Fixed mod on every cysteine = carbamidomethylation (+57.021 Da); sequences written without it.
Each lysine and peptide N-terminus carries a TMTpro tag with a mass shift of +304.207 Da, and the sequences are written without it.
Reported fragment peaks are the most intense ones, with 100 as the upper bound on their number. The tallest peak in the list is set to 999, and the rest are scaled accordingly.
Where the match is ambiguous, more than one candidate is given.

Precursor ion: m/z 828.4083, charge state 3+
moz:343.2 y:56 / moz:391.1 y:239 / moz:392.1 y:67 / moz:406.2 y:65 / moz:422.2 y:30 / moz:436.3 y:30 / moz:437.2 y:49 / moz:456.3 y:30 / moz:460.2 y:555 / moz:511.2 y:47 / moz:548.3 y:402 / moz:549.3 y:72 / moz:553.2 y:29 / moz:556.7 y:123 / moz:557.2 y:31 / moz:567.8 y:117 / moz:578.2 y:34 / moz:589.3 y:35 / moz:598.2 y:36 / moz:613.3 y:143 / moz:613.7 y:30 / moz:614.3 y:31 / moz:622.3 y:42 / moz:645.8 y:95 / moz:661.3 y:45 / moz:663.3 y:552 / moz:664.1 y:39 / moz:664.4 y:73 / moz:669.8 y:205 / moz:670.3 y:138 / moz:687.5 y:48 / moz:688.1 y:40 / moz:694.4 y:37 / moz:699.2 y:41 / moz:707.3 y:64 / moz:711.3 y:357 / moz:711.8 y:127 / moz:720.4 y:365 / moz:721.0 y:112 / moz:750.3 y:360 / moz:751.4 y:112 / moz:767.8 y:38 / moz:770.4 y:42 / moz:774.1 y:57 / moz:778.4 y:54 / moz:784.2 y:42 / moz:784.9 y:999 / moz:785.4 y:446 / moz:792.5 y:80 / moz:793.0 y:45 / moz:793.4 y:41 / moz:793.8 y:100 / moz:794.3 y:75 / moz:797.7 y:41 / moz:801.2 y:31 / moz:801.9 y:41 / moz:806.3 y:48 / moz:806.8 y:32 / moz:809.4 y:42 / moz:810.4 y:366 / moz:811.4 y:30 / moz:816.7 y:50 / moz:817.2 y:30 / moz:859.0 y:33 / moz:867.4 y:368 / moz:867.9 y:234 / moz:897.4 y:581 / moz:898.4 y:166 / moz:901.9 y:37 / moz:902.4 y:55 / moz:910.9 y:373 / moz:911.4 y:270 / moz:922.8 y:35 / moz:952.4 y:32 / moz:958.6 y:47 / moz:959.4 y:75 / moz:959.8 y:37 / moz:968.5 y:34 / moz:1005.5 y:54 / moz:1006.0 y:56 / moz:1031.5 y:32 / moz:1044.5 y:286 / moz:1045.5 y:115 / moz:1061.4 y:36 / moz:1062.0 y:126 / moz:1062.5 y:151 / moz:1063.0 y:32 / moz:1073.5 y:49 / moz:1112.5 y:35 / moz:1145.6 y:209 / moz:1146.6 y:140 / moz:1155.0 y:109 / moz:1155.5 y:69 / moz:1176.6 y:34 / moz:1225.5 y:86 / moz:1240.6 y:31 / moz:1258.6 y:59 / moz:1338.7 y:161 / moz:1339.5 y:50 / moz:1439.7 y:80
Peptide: SETSENCLLTFFSDPIYR
ID confidence: 99%
Modified residues: only the fixed ones | Cleavages seen: 12 of 17 | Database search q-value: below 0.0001 | Protein: Putative DNA-binding protein (KY5_2650c, A0A291Q7Z7) | Location: 161-178 | Precursor neutral mass: 2482.203 Da | Stretches of unproven order: S1-T3, S4-N6, P15-I16
Peak annotations: 548.3 is y4, 663.3 is y5, 750.3 is y6, 897.4 is y7, 1044.5 is y8, 1145.6 is y9, 1258.6 is y10, 622.3 is b3, 952.4 is b6, 1112.5 is b7, 556.7 is b7^2+, 1225.5 is b8, 613.3 is b8^2+, 1338.7 is b9, 669.8 is b9^2+, 1439.7 is b10, 720.4 is b10^2+, 793.8 is b11^2+, 867.4 is b12^2+, 910.9 is b13^2+, 968.5 is b14^2+, 1073.5 is b16^2+, 1155.0 is b17^2+, 711.3 is b10-H2O^2+, 784.9 is b11-H2O^2+, 810.4 is a5, 549.3 is y4 iso1, 751.4 is y6 iso1, 898.4 is y7 iso1, 1045.5 is y8 iso1, 1146.6 is y9 iso1, 1339.5 is b9 iso1

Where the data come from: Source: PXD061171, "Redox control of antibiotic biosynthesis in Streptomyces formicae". Organism: Streptomyces formicae. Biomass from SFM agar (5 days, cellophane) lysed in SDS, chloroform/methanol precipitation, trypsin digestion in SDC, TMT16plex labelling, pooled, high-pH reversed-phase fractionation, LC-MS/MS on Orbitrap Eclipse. The sample: material: whole-cell biomass; medium: SFM agar; time: 5 days growth. The protein sample was treated with trypsin for digestion. Note that the data were acquired on Orbitrap Eclipse with CID fragmentation. Fragments were measured at unit resolution, so match them within 0.5 m/z.